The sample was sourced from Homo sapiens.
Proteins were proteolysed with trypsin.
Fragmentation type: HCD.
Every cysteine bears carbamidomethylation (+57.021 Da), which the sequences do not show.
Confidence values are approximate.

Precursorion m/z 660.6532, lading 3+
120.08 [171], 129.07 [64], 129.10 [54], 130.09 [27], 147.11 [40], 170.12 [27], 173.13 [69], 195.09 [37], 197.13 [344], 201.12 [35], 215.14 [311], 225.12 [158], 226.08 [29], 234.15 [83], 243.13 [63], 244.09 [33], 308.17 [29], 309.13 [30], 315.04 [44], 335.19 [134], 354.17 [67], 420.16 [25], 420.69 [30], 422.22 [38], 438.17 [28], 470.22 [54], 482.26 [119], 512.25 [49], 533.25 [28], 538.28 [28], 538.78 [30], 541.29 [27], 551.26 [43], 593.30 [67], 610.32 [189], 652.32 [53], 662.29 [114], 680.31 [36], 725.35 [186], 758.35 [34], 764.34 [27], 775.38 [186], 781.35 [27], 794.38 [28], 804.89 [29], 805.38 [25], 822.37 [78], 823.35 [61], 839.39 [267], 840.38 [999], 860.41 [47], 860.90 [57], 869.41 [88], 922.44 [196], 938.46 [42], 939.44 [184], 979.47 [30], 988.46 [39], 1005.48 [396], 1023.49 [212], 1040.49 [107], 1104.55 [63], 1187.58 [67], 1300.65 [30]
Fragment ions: 147.11: y(1) +K, 234.15: y(2) +S, 335.19: y(3) +T, 482.26: y(4) +F, 610.32: y(5) +Q, 725.35: y(6) +D, 840.38: y(7) +N[+0.9840], 420.69: y(7)^2+, 939.44: y(8) +V, 470.22: y(8)^2+, 1040.49: y(9) +T, 1300.65: y(11) +IF, 804.89: y(14)^2+ +NGH, 869.41: y(15)^2+ +E, 243.13: b(2) +EI, 680.31: b(6), 129.10: y(1)-H2O, 130.09: y(1)-NH3, 593.30: y(5)-NH3, 822.37: y(7)-H2O, 823.35: y(7)-NH3, 860.41: y(15)-H2O^2+, 860.90: y(15)-NH3^2+, 225.12: b(2)-H2O, 354.17: b(3)-H2O, 662.29: b(6)-H2O, 775.38: b(7)-H2O, 922.44: b(8)-H2O, 1023.49: b(9)-H2O, 512.25: b(9)-H2O^2+, 215.14: a(2), 173.13: int. TV-CO, 195.09: int. GH, 201.12: int. TV, 226.08: int. EN-H2O, 244.09: int. EN, 308.17: int. GHI, 309.13: int. NGH, 422.22: int. NGHI, 438.17: int. ENGH, 120.08: Imm-F
Sequences that fit:
  EIENGHIFTVN[+0.9840]DQFTSK 0.99
Elemental formula: C87H130N22O31 | Precursor error: +5.3 ppm | Explained intensity: 72% | Backbone bonds with an ion: 12 of 16